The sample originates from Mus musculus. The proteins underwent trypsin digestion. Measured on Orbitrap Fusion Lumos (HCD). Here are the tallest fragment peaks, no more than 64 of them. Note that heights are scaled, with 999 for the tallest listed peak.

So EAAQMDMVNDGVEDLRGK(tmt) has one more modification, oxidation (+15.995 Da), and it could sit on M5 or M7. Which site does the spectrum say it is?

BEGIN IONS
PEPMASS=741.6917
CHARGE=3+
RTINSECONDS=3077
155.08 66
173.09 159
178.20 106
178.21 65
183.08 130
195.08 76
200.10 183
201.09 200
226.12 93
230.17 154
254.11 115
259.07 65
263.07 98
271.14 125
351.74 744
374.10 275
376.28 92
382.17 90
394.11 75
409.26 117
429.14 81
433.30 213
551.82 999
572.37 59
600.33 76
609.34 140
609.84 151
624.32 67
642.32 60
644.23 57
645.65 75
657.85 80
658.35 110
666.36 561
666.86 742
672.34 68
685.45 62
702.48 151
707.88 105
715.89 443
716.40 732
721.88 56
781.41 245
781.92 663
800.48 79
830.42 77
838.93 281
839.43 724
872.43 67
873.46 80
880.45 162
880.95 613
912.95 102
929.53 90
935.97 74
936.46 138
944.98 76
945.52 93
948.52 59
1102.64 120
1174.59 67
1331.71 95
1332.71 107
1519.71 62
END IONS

Site assignment: M5 (EAAQM(ox)DMVNDGVEDLRGK(tmt)). On the basis of y12²⁺ at 781.41 and y13²⁺ at 838.93, the site that fits is M5, not M7.

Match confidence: firm, 99%
Assigned peaks: 173.09: a2; 183.08: b2-H2O; 200.10: internal-AQ; 201.09: b2; 230.17: tag ion; 254.11: b3-H2O; 263.07: internal-M(ox)D; 271.14: internal-AAQ; 351.74: y4²⁺; 376.28: y1; 382.17: b4-H2O; 394.11: internal-M(ox)DM; 409.26: y5²⁺; 433.30: y2; 551.82: y8²⁺; 572.37: y3-NH3; 600.33: y9-H2O²⁺; 609.34: y9²⁺; 609.84: y9²⁺ isotope; 644.23: b6-H2O; 657.85: y10-NH3²⁺; 658.35: y10-NH3²⁺ isotope; 666.36: y10²⁺; 666.86: y10²⁺ isotope; 685.45: y4-NH3; 702.48: y4; 715.89: y11²⁺; 716.40: y11²⁺ isotope; 781.41: y12²⁺; 800.48: y5-NH3; 830.42: y13-NH3²⁺; 838.93: y13²⁺; 929.53: y6-NH3; 1102.64: y8; 1331.71: y10; 1332.71: y10 isotope